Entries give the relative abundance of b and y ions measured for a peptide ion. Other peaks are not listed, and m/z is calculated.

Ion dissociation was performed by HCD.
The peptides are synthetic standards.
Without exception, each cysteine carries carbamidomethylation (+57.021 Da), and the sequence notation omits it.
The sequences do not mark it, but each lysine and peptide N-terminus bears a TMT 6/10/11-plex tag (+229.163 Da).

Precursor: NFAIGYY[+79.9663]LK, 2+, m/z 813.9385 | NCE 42
344.213	100	b1
376.276	66	y1
489.360	25	y2
491.282	83	b2
562.319	100	b3
675.403	25	b4
732.424	29	b5
895.488	15	b6
952.474	16	y5
1065.558	4	y6
1136.595	2	y7
1138.517	3	b7
1283.664	2	y8

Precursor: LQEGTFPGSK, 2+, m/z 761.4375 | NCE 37
343.254	37	b1
376.276	16	y1
471.313	26	b2
520.329	7	y3
600.355	20	b3
617.382	100	y4
657.377	14	b4
758.425	33	b5
764.450	21	y5
865.498	5	y6
905.493	27	b6
922.520	17	y7
1002.546	1	b7
1051.562	10	y8
1059.567	4	b8
1146.599	3	b9
1179.621	10	y9

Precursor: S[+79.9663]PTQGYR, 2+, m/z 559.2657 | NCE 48
175.119	100	y1
338.182	10	y2
395.204	23	y3
397.169	25	b1
523.262	17	y4
624.310	18	y5
721.363	47	y6

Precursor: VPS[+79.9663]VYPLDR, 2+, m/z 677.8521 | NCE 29
175.119	37	y1
290.146	3	y2
329.239	100	b1
500.283	23	y4
513.736	1	y8^2
663.346	10	y5
762.414	7	y6
855.422	7	b5
1026.466	6	y8
1180.585	4	b8

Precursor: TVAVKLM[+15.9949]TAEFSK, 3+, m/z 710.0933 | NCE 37
331.218	78	b1
376.276	71	y1
430.286	55	b2
463.308	65	y2
479.328	100	b5^2
501.323	68	b3
535.871	97	b6^2
600.392	54	b4
609.388	32	b7^2
610.376	80	y3
659.912	20	b8^2
695.431	29	b9^2
739.419	53	y4
759.952	16	b10^2
764.944	8	y9^2
810.456	79	y5
814.478	9	y10^2
833.486	7	b11^2
849.997	12	y11^2
899.531	11	y12^2
911.504	47	y6
957.650	6	b5
1058.539	5	y7

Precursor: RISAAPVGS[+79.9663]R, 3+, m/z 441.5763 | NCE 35
175.119	54	y1
193.639	29	b1^2
250.181	3	b2^2
293.697	19	b3^2
329.216	29	b4^2
364.734	100	b5^2
386.271	5	b1
413.261	78	b6^2
462.795	50	b7^2
491.306	19	b8^2
657.424	13	b4
728.462	25	b5

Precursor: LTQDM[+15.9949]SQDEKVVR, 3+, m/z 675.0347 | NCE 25
175.119	37	y1
274.187	4	y2
343.254	15	b1
365.760	23	y4^2
430.282	100	y5^2
444.302	4	b2
487.795	8	y6^2
551.825	3	y7^2
572.361	4	b3
595.341	4	y8^2
668.858	96	y9^2
687.387	61	b4
726.372	3	y10^2
790.401	2	y11^2
825.924	8	b10^2
834.423	5	b5
840.925	24	y12^2
875.458	12	b11^2
921.455	2	b6
924.992	47	b12^2
1049.513	2	b7
1164.540	29	b8
1293.583	5	b9

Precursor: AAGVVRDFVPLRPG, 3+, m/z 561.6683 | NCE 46
173.092	81	y2
270.169	7	y5^2
301.207	25	b1
329.193	11	y3
372.244	23	b2
392.256	12	b6^2
429.266	91	b3
442.277	12	y4
449.769	82	b7^2
523.303	52	b8^2
528.334	100	b4
528.801	1	y9^2
539.330	84	y5
572.837	42	b9^2
621.364	11	b10^2
627.403	21	b5
638.398	19	y6
656.380	3	y12^2
677.906	8	b11^2
691.899	5	y13^2
755.956	1	b12^2
785.467	34	y7
898.531	2	b7
900.494	18	y8
1045.599	3	b8
1144.668	3	b9
1311.753	2	y12

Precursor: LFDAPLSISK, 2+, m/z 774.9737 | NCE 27
343.254	29	b1
376.276	10	y1
463.308	18	y2
490.323	15	b2
576.392	6	y3
605.350	100	b3
663.424	9	y4
676.387	36	b4
873.561	41	y6
886.524	4	b6
944.598	72	y7
973.556	4	b7
1059.625	11	y8
1086.640	3	b8
1173.672	3	b9
1206.693	17	y9

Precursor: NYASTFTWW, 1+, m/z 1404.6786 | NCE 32
344.213	38	b1
391.176	5	y2
507.276	52	b2
578.314	79	b3
665.346	64	b4
766.393	81	b5
913.462	82	b6
1014.509	100	b7
1200.589	20	b8